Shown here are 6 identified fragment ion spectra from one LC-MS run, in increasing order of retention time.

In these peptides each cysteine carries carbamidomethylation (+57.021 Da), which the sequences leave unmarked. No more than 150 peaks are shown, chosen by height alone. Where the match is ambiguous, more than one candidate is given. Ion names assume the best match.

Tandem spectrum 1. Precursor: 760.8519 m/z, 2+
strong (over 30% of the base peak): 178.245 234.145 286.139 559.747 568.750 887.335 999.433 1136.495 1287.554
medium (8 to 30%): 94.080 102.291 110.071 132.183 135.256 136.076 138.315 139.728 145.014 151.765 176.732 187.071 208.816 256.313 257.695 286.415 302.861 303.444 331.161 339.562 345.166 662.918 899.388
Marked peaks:
- y2, 234.145
- y9, 999.433
- y10, 1136.495
- y10²⁺, 568.750
- b2, 187.071
- b3, 286.139
- b12, 1287.554
- y3-NH3, 331.161
- y10-H2O²⁺, 559.747
- H immonium, 110.071
- Y immonium, 136.076
Top candidate: GEVVHTNDGTYNSK [0.90]
Modified residues: none | Calculated monoisotopic mass: 1519.6903 Da | Precursor error: -0.7 ppm | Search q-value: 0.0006

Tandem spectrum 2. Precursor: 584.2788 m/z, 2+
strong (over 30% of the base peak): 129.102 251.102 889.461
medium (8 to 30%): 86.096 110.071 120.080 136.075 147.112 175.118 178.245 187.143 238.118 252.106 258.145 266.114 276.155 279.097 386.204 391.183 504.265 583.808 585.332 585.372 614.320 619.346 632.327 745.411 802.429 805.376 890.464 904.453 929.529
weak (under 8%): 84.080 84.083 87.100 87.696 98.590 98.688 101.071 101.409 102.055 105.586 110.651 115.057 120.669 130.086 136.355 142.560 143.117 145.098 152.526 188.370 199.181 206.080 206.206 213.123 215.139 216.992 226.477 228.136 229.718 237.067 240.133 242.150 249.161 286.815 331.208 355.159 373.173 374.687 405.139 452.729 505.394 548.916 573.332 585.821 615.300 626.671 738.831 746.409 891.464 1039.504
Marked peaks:
- y1, 147.112
- y2, 276.155
- y3, 391.183
- y4, 504.265
- y5, 632.327
- y6, 745.411
- y7, 802.429
- y8, 889.461
- b2, 279.097
- y1-H2O, 129.102
- y1-NH3, 130.086
- y2-H2O, 258.145
- y3-H2O, 373.173
- y5-H2O, 614.320
- y5-NH3, 615.300
- b4-H2O, 405.139
- a2, 251.102
- internal LQ, 242.150
- internal SGLQ, 386.204
- K-NH3 immonium, 84.080
- L/I immonium, 86.096
- Q immonium, 101.071
- E immonium, 102.055
- Y immonium, 136.075
- L/I immonium 13C, 87.100
- a2 13C, 252.106
- y6 13C, 746.409
- y8 13C, 890.464
- y8 13C2, 891.464
Top candidate: DYSGLQIDEK [0.99]
Modified residues: none | Calculated monoisotopic mass: 1166.5455 Da | Precursor error: -2.1 ppm | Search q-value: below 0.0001

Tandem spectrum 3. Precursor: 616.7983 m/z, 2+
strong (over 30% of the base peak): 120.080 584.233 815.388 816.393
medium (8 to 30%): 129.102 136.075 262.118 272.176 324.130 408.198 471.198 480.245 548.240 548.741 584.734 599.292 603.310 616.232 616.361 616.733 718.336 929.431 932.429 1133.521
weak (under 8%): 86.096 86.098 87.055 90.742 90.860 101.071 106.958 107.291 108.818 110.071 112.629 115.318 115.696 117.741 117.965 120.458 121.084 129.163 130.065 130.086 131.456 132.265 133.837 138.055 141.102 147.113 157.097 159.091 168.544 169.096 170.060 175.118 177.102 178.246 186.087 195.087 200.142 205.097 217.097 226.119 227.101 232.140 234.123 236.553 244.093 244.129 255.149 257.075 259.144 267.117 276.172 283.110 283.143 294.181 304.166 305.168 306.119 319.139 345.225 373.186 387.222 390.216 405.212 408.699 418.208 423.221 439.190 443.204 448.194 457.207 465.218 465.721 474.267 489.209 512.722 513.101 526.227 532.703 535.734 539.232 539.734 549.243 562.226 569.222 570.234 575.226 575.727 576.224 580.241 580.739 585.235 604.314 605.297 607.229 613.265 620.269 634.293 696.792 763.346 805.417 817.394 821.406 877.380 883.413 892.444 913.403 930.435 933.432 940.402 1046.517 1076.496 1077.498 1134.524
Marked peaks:
- y1, 175.118
- y2, 232.140
- y3, 345.225
- y4, 474.267
- y5, 603.310
- y6, 718.336
- y7, 815.388
- y7²⁺, 408.198
- y8, 929.431
- y8²⁺, 465.218
- y9, 1076.496
- y10, 1133.521
- b2, 157.097
- b3, 304.166
- b4, 418.208
- b6-NH3, 613.265
- a2, 129.102
- a3, 276.172
- a4, 390.216
- internal GFN, 319.139
- L/I immonium, 86.096
- N immonium, 87.055
- F immonium, 120.080
- F immonium 13C, 121.084
- b3 13C, 305.168
- y7²⁺ 13C, 408.699
- y8²⁺ 13C, 465.721
- y5 13C, 604.314
- y7 13C, 816.393
- y7 13C2, 817.394
- y8 13C, 930.435
- y9 13C, 1077.498
- y10 13C, 1134.524
Top candidate: VGFNPDEEIGR [0.99]
Modified residues: none | Calculated monoisotopic mass: 1231.5833 Da | Precursor error: -1.0 ppm | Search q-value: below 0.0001 | Protein's organism: Prevotella intermedia

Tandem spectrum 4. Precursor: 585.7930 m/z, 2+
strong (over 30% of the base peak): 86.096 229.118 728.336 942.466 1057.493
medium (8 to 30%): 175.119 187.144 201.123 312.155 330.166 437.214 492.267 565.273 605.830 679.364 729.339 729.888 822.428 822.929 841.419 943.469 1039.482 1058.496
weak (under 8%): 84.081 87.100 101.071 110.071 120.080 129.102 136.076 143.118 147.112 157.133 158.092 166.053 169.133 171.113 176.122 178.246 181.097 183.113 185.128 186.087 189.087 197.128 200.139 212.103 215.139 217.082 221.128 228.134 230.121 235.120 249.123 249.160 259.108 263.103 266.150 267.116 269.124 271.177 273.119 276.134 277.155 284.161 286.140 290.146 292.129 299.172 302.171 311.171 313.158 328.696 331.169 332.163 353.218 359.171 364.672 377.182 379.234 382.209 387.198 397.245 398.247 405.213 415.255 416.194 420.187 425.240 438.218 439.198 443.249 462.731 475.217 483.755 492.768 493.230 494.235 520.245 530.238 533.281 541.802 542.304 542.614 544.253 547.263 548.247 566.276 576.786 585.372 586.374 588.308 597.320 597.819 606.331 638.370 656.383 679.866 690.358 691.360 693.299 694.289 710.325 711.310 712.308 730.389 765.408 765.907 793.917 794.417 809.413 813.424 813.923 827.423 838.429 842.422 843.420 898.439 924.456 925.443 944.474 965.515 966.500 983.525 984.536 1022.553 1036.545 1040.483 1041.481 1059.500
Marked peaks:
- y1, 175.119
- y2, 290.146
- y3, 437.214
- y4, 565.273
- y5, 728.336
- y5²⁺, 364.672
- y6, 841.419
- y7, 942.466
- y8, 1057.493
- b2, 229.118
- b3, 330.166
- b4, 443.249
- y1-NH3, 158.092
- y2-NH3, 273.119
- y3-NH3, 420.187
- y4-H2O, 547.263
- y4-NH3, 548.247
- y5-H2O, 710.325
- y5-NH3, 711.310
- y7-H2O, 924.456
- y7-NH3, 925.443
- y7-H2O²⁺, 462.731
- y8-H2O, 1039.482
- y8-H2O²⁺, 520.245
- b3-H2O, 312.155
- b4-H2O, 425.240
- b5-H2O, 588.308
- a2, 201.123
- a3, 302.171
- a4, 415.255
- precursor-H2O²⁺, 576.786
- internal TI-CO, 187.144
- internal DT-CO, 189.087
- internal TI-H2O, 197.128
- internal TI, 215.139
- internal DT, 217.082
- internal IY-CO, 249.160
- internal FD, 263.103
- internal QF, 276.134
- internal IY, 277.155
- internal YQ, 292.129
- internal IYQ, 405.213
- internal YQF, 439.198
- internal DTIY, 493.230
- L/I immonium, 86.096
- Q immonium, 101.071
- F immonium, 120.080
- Y immonium, 136.076
- L/I immonium 13C, 87.100
- y1 13C, 176.122
- b2 13C, 230.121
- b3-H2O 13C, 313.158
- b3 13C, 331.169
- y3 13C, 438.218
- internal DTIY 13C, 494.235
- y4 13C, 566.276
- y5-NH3 13C, 712.308
- y5 13C, 729.339
- y6 13C, 842.422
- y6 13C2, 843.420
- y7 13C, 943.469
- y7 13C2, 944.474
- y8-H2O 13C, 1040.483
- y8-H2O 13C2, 1041.481
- y8 13C, 1058.496
- y8 13C2, 1059.500
Top candidate: IDTIYQFDR [0.99]
Modified residues: none | Calculated monoisotopic mass: 1169.5717 Da | Precursor error: -0.2 ppm | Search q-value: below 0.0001
Probable second peptide in the scan: IGGATFQVPTEIRPDR, charge 3, m/z 586.31; its peaks: b2 171.113, b3 228.134, b4 299.172, y3 387.198, y5 656.383, y8 983.525

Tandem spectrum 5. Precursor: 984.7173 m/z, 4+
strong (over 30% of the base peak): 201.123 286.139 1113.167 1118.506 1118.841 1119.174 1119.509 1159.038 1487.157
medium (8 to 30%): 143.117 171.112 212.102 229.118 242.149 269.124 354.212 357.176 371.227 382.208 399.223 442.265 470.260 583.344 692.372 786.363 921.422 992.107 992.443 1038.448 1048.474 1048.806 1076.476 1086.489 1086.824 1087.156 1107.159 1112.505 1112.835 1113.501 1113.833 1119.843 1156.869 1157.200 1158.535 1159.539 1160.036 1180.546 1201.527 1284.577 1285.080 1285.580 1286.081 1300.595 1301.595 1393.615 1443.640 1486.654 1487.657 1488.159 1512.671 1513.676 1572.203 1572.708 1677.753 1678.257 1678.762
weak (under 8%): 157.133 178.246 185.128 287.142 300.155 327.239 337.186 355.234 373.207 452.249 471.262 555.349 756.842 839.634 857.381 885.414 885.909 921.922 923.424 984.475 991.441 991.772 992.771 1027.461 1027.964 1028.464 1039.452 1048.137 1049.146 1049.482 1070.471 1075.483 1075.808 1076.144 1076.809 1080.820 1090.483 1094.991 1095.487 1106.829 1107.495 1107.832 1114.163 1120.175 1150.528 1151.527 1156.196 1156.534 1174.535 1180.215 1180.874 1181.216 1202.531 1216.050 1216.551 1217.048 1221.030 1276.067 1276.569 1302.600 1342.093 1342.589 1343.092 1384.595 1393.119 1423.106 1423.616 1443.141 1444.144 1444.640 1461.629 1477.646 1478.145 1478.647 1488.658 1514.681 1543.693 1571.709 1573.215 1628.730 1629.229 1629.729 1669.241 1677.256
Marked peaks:
- y3, 373.207
- y5, 692.372
- y9, 1201.527
- y10, 1300.595
- y12, 1512.671
- y12²⁺, 756.842
- y14²⁺, 885.414
- y19²⁺, 1158.535
- y20²⁺, 1216.050
- y21²⁺, 1284.577
- y22²⁺, 1342.093
- y24²⁺, 1443.141
- y25²⁺, 1486.654
- y25³⁺, 991.441
- y27²⁺, 1571.709
- y27³⁺, 1048.137
- y28²⁺, 1628.730
- y29²⁺, 1677.256
- y29³⁺, 1118.506
- y30³⁺, 1156.196
- b2, 229.118
- b3, 286.139
- b4, 399.223
- b5, 470.260
- b6, 583.344
- y21-NH3²⁺, 1276.067
- y25-H2O²⁺, 1477.646
- b5-H2O, 452.249
- a2, 201.123
- a4, 371.227
- a5, 442.265
- a6, 555.349
- internal IG-CO, 143.117
- internal IA-CO, 157.133
- internal IG, 171.112
- internal IA, 185.128
- internal PN, 212.102
- internal GIA, 242.149
- internal PNG, 269.124
- internal IGIA, 355.234
- internal LPNG, 382.208
- b3 13C, 287.142
- b5 13C, 471.262
- y14²⁺ 13C, 885.909
- y25³⁺ 13C, 991.772
- y25³⁺ 13C2, 992.107
- y25³⁺ 13C3, 992.443
- y27³⁺ 13C, 1048.474
- y27³⁺ 13C2, 1048.806
- y27³⁺ 13C3, 1049.146
- y29³⁺ 13C, 1118.841
- y29³⁺ 13C2, 1119.174
- y29³⁺ 13C3, 1119.509
- y30³⁺ 13C, 1156.534
- y30³⁺ 13C2, 1156.869
- y30³⁺ 13C3, 1157.200
- y19²⁺ 13C, 1159.038
- y19²⁺ 13C2, 1159.539
- y19²⁺ 13C3, 1160.036
- y9 13C, 1202.531
- y20²⁺ 13C, 1216.551
- y20²⁺ 13C2, 1217.048
- y21-NH3²⁺ 13C, 1276.569
- y21²⁺ 13C, 1285.080
- y21²⁺ 13C2, 1285.580
- y21²⁺ 13C3, 1286.081
- y10 13C, 1301.595
- y10 13C2, 1302.600
- y22²⁺ 13C, 1342.589
- y22²⁺ 13C2, 1343.092
- y24²⁺ 13C, 1443.640
- y24²⁺ 13C2, 1444.144
- y24²⁺ 13C3, 1444.640
- y25-H2O²⁺ 13C, 1478.145
- y25-H2O²⁺ 13C2, 1478.647
- y25²⁺ 13C, 1487.157
- y25²⁺ 13C2, 1487.657
- y25²⁺ 13C3, 1488.159
- y12 13C, 1513.676
- y12 13C2, 1514.681
- y27²⁺ 13C, 1572.203
- y27²⁺ 13C2, 1572.708
- y27²⁺ 13C3, 1573.215
- y28²⁺ 13C, 1629.229
- y28²⁺ 13C2, 1629.729
- y29²⁺ 13C, 1677.753
- y29²⁺ 13C2, 1678.257
- y29²⁺ 13C3, 1678.762
Top candidate: DIGIALPNGISTTDHDGFARDEKPDVGCYEYRPEK [0.99]
Modified residues: only the fixed ones | Calculated monoisotopic mass: 3934.8432 Da | Precursor error: -0.8 ppm | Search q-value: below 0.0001

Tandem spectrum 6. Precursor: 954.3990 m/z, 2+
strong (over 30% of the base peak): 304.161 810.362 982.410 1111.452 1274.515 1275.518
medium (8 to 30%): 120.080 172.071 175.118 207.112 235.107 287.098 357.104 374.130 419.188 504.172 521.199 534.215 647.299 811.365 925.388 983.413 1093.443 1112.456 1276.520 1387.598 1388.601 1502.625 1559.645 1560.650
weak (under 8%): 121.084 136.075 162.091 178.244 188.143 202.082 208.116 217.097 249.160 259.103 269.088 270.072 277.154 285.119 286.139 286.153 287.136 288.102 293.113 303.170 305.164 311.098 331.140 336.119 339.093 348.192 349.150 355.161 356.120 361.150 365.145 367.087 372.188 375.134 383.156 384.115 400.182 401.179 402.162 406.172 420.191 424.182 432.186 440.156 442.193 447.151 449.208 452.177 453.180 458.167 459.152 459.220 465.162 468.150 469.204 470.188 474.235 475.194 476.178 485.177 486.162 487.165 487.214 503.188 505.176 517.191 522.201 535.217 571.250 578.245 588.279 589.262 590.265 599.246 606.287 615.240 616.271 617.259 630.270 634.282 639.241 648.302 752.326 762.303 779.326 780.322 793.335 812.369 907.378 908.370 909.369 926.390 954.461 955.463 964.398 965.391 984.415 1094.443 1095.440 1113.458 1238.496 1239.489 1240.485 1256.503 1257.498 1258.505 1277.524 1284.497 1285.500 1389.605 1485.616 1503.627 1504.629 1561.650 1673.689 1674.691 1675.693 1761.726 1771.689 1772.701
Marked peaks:
- y1, 175.118
- y2, 304.161
- y3, 419.188
- y4, 534.215
- y5, 647.299
- y6, 810.362
- y7, 925.388
- y8, 982.410
- y9, 1111.452
- y10, 1274.515
- y11, 1387.598
- y12, 1502.625
- y13, 1559.645
- y13²⁺, 780.322
- y14, 1673.689
- b2, 235.107
- b3, 349.150
- b4, 406.172
- b5, 521.199
- b6, 634.282
- y2-H2O, 286.153
- y2-NH3, 287.136
- y3-H2O, 401.179
- y3-NH3, 402.162
- y4-NH3, 517.191
- y5-NH3, 630.270
- y6-NH3, 793.335
- y7-H2O, 907.378
- y8-H2O, 964.398
- y9-H2O, 1093.443
- y10-H2O, 1256.503
- y10-NH3, 1257.498
- b2-H2O, 217.097
- b3-H2O, 331.140
- b5-H2O, 503.188
- b5-NH3, 504.172
- b6-H2O, 616.271
- b6-NH3, 617.259
- b8-H2O, 908.370
- b9-H2O, 965.391
- a2, 207.112
- a6, 606.287
- internal NG, 172.071
- internal SN, 202.082
- internal IY-CO, 249.160
- internal SNG, 259.103
- internal IY, 277.154
- internal GDI, 286.139
- internal NGD, 287.098
- internal YE, 293.113
- internal GDY, 336.119
- internal SNGD, 374.130
- internal NGDI, 400.182
- internal YEGD, 465.162
- F immonium, 120.080
- Y immonium, 136.075
- F immonium 13C, 121.084
- a2 13C, 208.116
- internal NGD 13C, 288.102
- y2 13C, 305.164
- internal SNGD 13C, 375.134
- y3 13C, 420.191
- b5-NH3 13C, 505.176
- b5 13C, 522.201
- y4 13C, 535.217
- y5 13C, 648.302
- y6 13C, 811.365
- y6 13C2, 812.369
- b8-H2O 13C, 909.369
- y7 13C, 926.390
- y8 13C, 983.413
- y8 13C2, 984.415
- y9-H2O 13C, 1094.443
- y9-H2O 13C2, 1095.440
- y9 13C, 1112.456
- y9 13C2, 1113.458
- y10-NH3 13C, 1258.505
- y10 13C, 1275.518
- y10 13C2, 1276.520
- y10 13C3, 1277.524
- y11 13C, 1388.601
- y11 13C2, 1389.605
- y12 13C, 1503.627
- y12 13C2, 1504.629
- y13 13C, 1560.650
- y13 13C2, 1561.650
- y14 13C, 1674.691
- y14 13C2, 1675.693
Top candidate: FSNGDIYEGDYLDDER [0.99]
Modified residues: none | Calculated monoisotopic mass: 1906.7857 Da | Precursor error: -1.2 ppm | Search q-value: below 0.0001

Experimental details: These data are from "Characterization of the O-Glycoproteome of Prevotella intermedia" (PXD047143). The origin of the sample is Prevotella intermedia ATCC 25611 = DSM 20706. Experimental condition: strain: ATCC 25611. enzyme=trypsin. The mass spectrometer was Orbitrap Fusion Lumos.